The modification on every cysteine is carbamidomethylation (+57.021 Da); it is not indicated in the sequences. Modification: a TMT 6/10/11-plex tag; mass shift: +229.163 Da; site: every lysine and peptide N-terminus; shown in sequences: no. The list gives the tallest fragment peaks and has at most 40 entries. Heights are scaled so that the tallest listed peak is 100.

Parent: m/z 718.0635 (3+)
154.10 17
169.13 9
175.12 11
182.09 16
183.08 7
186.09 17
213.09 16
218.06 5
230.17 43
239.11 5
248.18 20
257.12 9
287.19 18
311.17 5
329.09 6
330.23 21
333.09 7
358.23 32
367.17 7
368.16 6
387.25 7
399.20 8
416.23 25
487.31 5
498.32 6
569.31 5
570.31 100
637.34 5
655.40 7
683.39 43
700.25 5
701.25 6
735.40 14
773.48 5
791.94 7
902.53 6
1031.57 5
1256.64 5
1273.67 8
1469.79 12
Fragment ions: 175.12 (y1 +R); 416.23 (y4 +PGS); 773.48 (y5 +K); 387.25 (y5^2); 902.53 (y6 +E); 1031.57 (y7 +E); 1273.67 (y9 +NQ); 637.34 (y9^2); 1469.79 (y11 +PV); 735.40 (y11^2); 791.94 (y12^2 +L); 287.19 (b1 +G); 358.23 (b2 +A); 570.31 (b4 +PD); 683.39 (b5 +L); 399.20 (y4-NH3); 1256.64 (y9-NH3); 330.23 (a2); 655.40 (a5); 213.09 (PD internal); 311.17 (PVN internal); 487.31 (EK internal); 230.17 (tag ion)
Candidate peptides:
- GAPDLPVNQEEKPGSR, 0.99
Modifications: only the fixed ones
Chemical formula: C87[13C]8H156N24[15N]2O30
Mass error: -0.1 ppm
Explained intensity: 73%
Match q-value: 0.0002
Residues the ladder does not order: P3-D4, P6-V7, N8-Q9, P13-S15

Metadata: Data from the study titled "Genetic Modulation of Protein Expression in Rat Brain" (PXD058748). This one is from Rattus norvegicus. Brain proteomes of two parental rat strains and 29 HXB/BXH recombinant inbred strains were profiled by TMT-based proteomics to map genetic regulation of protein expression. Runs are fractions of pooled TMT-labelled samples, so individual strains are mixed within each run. Experimental condition: material: whole brain. Digestion was done with trypsin. Acquired on Orbitrap Fusion with HCD.